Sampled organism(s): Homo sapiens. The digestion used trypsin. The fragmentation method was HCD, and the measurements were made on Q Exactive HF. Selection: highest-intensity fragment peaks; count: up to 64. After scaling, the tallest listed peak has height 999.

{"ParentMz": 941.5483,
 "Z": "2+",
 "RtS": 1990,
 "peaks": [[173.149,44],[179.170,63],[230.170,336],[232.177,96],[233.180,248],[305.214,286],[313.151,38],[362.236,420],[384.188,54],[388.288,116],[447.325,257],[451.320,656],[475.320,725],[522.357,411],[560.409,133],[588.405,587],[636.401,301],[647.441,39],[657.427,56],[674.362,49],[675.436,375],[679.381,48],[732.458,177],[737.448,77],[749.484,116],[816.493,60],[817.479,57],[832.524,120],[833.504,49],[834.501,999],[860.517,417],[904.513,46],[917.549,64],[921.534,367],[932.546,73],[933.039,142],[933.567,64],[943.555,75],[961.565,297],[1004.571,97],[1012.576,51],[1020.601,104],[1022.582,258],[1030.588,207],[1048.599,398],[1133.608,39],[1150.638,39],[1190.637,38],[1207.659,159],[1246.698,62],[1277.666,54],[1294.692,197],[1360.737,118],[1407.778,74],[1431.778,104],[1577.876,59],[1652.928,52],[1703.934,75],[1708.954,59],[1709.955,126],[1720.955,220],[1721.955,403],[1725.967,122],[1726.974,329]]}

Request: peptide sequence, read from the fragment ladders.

The precursor ion (m/z 941.5483, charge 2+) has a neutral mass of 1881.082 Da.

Beginning at water plus a proton (19.018), read the y ions from the C-terminus:
y1 451.320: +432.302 = K(+304.21)
y2 522.357: +71.037 = A
y3 636.401: +114.044 = N
y4 737.448: +101.047 = T
y5 834.501: +97.053 = P
y6 921.534: +87.033 = S
y7 1022.582: +101.048 = T
y8 1150.638: +128.056 = Q
y9 1207.659: +57.021 = G
y10 1294.692: +87.033 = S
y11 1407.778: +113.086 = L/I
Last y -> MH+ (whole peptide): 474.31 = a mass that would fit A + V, or G + L/I, after taking off the terminal +304.21

b-ion ladder, read starting at the N-terminus, from a single proton (1.007):
b1 362.236: +361.229 = G with the terminal +304.21
b2 475.320: +113.084 = L/I
b3 588.405: +113.085 = L/I
b4 675.436: +87.031 = S
b5 732.458: +57.022 = G
b6 860.517: +128.059 = Q
b7 961.565: +101.048 = T
b8 1048.599: +87.034 = S
b10 1246.698: +198.099 = a mass that would fit P + T
b11 1360.737: +114.039 = N
b12 1431.778: +71.041 = A
Step from the last b ion to MH+ less water: 432.30 = K(+304.21)

The spectrum matches (+304.21)-GLLSGQTSPTNAK(+304.21), whose calculated mass is 1881.082 Da. Caveat: nothing in these steps tells L from I.

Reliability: 0.99
Interpreted peaks: 834.501: y5+ | 475.320: b2+ | 451.320: y1+ | 588.405: b3+ | 362.236: b1+ | 860.517: b6+ | 522.357: y2+ | 1048.599: b8+ | 675.436: b4+ | 921.534: y6+ | 636.401: y3+ | 961.565: b7+ | 305.214: intact tag | 1022.582: y7+ | 447.325: a2+ | 1030.588: b8-H2O+ | 1294.692: y10+ | 732.458: b5+ | 1207.659: y9+ | 933.039: prec-NH3++ | 560.409: a3+ | 832.524: a6+ | 1360.737: b11+ | 1431.778: b12+ | 1020.601: a8+ | 1004.571: y7-H2O+ | 737.448: y4+ | 943.555: b7-H2O+ | 1407.778: y11+ | 932.546: prec-H2O++ | 933.567: a7+ | 1246.698: b10+ | 816.493: y5-H2O+ | 817.479: y5-NH3+ | 657.427: b4-H2O+ | 1277.666: y10-NH3+ | 384.188: internal-PTNA | 904.513: y6-NH3+ | 1150.638: y8+ | 1133.608: y8-NH3+ | 647.441: a4+ | 313.151: internal-PTN | 1190.637: y9-NH3+